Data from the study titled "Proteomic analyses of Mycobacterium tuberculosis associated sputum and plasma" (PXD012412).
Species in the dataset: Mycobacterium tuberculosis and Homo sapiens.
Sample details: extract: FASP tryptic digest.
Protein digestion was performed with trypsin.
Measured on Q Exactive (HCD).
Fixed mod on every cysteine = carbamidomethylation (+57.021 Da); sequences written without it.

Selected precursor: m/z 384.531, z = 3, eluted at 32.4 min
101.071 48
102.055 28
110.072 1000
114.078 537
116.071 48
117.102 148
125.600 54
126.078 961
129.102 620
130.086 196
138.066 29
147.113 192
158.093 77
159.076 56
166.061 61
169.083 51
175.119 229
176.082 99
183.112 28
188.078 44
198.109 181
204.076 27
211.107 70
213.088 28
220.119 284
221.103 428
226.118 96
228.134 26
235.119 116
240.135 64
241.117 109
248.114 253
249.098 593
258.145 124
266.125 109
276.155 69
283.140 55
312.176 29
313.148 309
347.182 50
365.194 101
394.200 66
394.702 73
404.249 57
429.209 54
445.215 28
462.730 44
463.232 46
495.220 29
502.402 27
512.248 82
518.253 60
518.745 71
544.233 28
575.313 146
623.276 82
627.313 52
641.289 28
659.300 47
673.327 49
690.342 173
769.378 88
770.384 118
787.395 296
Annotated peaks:
m/z 101.07: immonium Q
m/z 102.06: immonium E
m/z 110.07: immonium H
m/z 129.10: y1-H2O+
m/z 130.09: y1-NH3+
m/z 147.11: y1+
m/z 211.11: b2-NH3+
m/z 228.13: b2+
m/z 258.15: y2-H2O+
m/z 276.16: y2+
m/z 347.18: b3-H2O+
m/z 365.19: b3+
m/z 394.20: y7++
m/z 404.25: y3+
m/z 429.21: internal-GNKE
m/z 445.22: b4-NH3+
m/z 462.73: y8++
m/z 463.23: y8++ isotope
m/z 512.25: internal-PN(deam)GNK
m/z 575.31: y5+
m/z 641.29: internal-PN(deam)GNKE
m/z 690.34: y6+
m/z 769.38: y7-H2O+
m/z 787.40: y7+
Candidate peptides: {"VQHPN(deam)GNKEK": "98%"}
PTMs: deamidation on N5; Theoretical neutral mass: 1150.5731 Da; Species: Homo sapiens; Stretches of unproven order: V1-Q2, G6-N7